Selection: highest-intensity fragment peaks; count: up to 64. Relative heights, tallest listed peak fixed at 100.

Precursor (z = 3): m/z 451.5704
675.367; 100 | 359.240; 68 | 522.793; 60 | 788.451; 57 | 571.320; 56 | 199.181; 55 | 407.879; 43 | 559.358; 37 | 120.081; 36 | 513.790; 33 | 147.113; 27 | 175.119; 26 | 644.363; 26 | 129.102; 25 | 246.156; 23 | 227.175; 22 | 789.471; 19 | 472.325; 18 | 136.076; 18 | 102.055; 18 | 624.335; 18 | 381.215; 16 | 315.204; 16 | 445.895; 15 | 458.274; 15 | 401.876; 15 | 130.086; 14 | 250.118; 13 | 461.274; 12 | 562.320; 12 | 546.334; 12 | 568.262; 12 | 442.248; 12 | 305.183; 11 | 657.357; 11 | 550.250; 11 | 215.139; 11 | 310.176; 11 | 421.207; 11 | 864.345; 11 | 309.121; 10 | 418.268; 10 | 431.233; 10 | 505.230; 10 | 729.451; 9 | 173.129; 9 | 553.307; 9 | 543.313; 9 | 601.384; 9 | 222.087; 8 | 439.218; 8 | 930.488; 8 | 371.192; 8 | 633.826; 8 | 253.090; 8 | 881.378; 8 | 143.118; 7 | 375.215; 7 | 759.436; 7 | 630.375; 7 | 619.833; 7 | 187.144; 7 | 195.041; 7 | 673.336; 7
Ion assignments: 102.055: E immonium, 175.119: y1, 195.041: b2-NH3, 246.156: y2, 309.121: b3, 359.240: y3, 381.215: y10 3+, 445.895: precursor-NH3 3+, 458.274: y8 2+, 472.325: y4, 513.790: y9-H2O 2+, 522.793: y9 2+, 559.358: y5, 562.320: y10-H2O 2+, 571.320: y10 2+, 619.833: y11 2+, 759.436: y7, 864.345: b8-NH3, 881.378: b8
First choice: NN(-17.03)PERAESILAR, 60%; alternatively N(-17.03)NPERAESILAR, 15%
Same sequence; the site is what is uncertain.
Neutral mass: 1351.689 Da

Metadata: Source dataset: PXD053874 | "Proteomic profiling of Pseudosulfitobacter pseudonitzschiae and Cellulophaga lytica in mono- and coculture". Organisms in this study: Cellulophaga lytica and Pseudosulfitobacter pseudonitzschiae. Experimental condition: material: cells from agar colonies; medium: RMAR agar (1.2% agar). enzyme=trypsin. Fragmentation was carried out by HCD, with Orbitrap Exploris 480 as the instrument.